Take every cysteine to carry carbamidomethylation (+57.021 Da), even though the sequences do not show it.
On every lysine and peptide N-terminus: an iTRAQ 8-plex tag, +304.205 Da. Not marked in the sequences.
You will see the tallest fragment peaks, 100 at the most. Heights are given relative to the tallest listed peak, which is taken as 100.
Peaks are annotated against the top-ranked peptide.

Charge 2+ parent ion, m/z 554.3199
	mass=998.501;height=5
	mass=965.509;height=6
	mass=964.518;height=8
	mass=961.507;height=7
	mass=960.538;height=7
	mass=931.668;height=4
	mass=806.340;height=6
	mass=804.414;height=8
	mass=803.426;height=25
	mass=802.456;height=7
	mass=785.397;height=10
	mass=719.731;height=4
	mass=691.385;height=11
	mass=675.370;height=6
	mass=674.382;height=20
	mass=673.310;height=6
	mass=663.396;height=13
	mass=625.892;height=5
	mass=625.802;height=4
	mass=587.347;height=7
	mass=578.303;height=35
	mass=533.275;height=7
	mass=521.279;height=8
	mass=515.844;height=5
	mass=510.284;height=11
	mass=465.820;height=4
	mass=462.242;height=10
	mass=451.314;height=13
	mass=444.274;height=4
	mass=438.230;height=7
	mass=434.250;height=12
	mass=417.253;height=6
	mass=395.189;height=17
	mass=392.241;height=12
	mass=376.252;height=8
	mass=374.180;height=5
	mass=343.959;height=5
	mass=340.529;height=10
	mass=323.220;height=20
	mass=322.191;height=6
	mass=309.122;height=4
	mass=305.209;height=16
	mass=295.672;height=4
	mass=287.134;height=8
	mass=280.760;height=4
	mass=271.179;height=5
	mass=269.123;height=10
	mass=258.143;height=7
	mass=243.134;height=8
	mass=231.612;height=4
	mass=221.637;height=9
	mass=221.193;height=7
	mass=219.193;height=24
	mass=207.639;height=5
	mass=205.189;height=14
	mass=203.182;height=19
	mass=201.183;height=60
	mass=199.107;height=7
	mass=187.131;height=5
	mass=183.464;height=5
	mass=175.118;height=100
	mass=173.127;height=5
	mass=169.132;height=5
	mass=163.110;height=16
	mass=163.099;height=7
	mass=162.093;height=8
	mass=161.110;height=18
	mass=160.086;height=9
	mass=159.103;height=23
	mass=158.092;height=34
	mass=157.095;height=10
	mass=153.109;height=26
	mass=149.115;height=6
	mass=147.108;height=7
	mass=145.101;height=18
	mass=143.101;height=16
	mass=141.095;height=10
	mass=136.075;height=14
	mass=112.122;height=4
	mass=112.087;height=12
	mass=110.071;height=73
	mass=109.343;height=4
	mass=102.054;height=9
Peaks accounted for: 175.118 is y1 +R, 587.347 is y5, 674.382 is y6 +S, 434.250 is b1 +E, 521.279 is b2 +S, 578.303 is b3 +G, 691.385 is b4 +L, 158.092 is y1-NH3, 287.134 is y2-NH3, 663.396 is a4, 258.143 is SGL internal, 102.054 is E immonium, 112.087 is R-NH3 immonium, 305.209 is cleaved tag
Proposed sequence: ESGLLER
Confidence in the match: almost certain, 98%
Runners-up: nothing close
Mods: only the fixed ones
Molecular formula: C40[13C]7H82N13[15N]O16
Monoisotopic mass: 1106.6238 Da
Share of listed intensity explained: 28%
Organism: Phaeodactylum tricornutum

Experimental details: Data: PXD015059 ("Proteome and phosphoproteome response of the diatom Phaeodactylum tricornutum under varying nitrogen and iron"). The sample comes from Phaeodactylum tricornutum. The sample: material: cells. For digestion, trypsin was used. Measurements were performed with LTQ Orbitrap Velos as the instrument.